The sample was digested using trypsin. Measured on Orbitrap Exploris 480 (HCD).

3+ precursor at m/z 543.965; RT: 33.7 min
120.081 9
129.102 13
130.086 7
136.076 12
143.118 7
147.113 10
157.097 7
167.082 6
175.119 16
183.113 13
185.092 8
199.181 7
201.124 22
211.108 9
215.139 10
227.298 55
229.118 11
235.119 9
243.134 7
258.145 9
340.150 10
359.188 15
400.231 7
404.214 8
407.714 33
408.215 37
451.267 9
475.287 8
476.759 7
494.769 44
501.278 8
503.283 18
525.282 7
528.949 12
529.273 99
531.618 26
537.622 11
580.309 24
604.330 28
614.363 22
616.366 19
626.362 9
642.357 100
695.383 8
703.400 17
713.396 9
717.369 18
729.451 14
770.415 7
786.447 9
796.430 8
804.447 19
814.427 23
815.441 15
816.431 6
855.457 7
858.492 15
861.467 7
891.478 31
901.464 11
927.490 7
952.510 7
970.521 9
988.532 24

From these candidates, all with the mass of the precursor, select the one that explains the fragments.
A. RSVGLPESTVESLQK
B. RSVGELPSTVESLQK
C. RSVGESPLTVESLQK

B, namely RSVGELPSTVESLQK.

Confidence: 0.99
Peak assignments: 129.10 is y(1)-H2O | 130.09 is y(1)-NH3 | 147.11 is y(1) | 258.15 is y(2)-NH3 | 400.23 is b(4) | 475.29 is y(4) | 494.77 is y(9)^2 | 501.28 is a(5) | 529.27 is b(5) | 604.33 is y(5) | 614.36 is a(6) | 642.36 is b(6) | 703.40 is y(6) | 804.45 is y(7) | 815.44 is parent^2 | 891.48 is y(8) | 927.49 is b(9) | 970.52 is y(9)-H2O | 988.53 is y(9)